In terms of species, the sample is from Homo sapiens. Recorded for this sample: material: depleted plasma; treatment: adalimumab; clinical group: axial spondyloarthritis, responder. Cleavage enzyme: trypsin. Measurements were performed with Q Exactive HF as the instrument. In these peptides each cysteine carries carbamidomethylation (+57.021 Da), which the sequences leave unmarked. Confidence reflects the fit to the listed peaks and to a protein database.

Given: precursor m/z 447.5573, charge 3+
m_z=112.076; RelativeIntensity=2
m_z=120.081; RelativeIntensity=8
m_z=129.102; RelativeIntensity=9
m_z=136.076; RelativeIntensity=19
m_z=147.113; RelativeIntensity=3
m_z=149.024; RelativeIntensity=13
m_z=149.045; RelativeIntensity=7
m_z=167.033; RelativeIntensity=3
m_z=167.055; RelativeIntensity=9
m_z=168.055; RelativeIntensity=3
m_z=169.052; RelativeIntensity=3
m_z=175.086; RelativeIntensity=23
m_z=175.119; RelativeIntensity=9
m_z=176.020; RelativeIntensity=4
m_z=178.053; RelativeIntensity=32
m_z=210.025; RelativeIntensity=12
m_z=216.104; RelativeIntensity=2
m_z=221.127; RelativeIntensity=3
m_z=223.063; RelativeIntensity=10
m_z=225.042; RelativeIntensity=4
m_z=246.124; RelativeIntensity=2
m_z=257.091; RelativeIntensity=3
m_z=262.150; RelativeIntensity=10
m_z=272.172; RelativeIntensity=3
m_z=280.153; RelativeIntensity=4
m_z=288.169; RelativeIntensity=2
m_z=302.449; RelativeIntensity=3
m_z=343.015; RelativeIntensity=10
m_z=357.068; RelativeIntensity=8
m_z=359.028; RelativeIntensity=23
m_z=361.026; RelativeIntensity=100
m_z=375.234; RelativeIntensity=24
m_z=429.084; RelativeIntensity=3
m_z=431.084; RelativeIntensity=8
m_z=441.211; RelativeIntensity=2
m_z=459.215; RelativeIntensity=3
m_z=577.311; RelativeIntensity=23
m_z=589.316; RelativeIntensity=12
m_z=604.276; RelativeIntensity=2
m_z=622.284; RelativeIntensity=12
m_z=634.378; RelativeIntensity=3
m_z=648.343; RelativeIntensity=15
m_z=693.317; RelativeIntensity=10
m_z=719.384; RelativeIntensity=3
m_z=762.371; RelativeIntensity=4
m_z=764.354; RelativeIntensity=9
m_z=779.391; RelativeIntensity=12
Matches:
1) KADGSYAAW(+15.99)LSR [high, 90%]
Modifications: oxidation on W9; Theoretical neutral mass: 1339.6521 Da; Mass error: -1.5 ppm; Bonds covered: 7 of 11; Neutral mass: 1339.650 Da; Order taken from the database: K1-S5
Assignments:
- 136.076: immonium Y
- 175.119: y1
- 262.150: y2
- 280.153: y4-H2O(2+)
- 375.234: y3
- 441.211: b5-H2O
- 459.215: b5
- 577.311: y4
- 604.276: b6-H2O
- 622.284: b6
- 648.343: y5
- 693.317: b7
- 719.384: y6
- 764.354: b8